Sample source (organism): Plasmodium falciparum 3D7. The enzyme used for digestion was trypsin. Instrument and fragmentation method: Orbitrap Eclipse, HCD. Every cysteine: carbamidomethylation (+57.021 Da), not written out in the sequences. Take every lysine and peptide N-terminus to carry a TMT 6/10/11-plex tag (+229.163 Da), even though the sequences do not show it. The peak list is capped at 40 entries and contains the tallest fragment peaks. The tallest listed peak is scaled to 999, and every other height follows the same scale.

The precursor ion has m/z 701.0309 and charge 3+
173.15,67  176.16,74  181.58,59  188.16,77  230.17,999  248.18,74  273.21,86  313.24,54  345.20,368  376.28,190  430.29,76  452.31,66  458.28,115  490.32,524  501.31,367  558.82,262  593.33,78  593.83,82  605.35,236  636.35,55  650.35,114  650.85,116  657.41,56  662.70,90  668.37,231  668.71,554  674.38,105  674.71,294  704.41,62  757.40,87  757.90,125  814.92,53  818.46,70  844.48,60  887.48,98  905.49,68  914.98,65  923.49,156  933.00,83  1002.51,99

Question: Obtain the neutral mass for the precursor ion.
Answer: 2100.071 Da [(m/z − 1.00728) × 3].

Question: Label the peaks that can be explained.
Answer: 376.28 -> y(1), 490.32 -> y(2), 605.35 -> y(3), 704.41 -> y(4), 818.46 -> y(5), 345.20 -> b(1), 458.28 -> b(2), 501.31 -> b(5)++, 558.82 -> b(6)++, 887.48 -> y(6)-H3PO4, 1002.51 -> y(7)-H3PO4, 593.33 -> b(7)-H3PO4++, 650.35 -> b(8)-H3PO4++, 757.40 -> b(10)-H3PO4++, 430.29 -> a(2), 668.37 -> parent-H3PO4+++, 657.41 -> int IKAD, 230.17 -> tag ion, 593.83 -> b(7)-H3PO4++ 13C, 650.85 -> b(8)-H3PO4++ 13C, 757.90 -> b(10)-H3PO4++ 13C

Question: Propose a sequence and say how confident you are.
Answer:
  DIKADDS(+79.97)NVDNK: very high, 99%

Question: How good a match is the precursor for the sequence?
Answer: Compared with the calculated m/z (701.0309), the error amounts to 0.0 ppm.

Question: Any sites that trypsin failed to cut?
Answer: No cut occurred after K3, so the count is 1.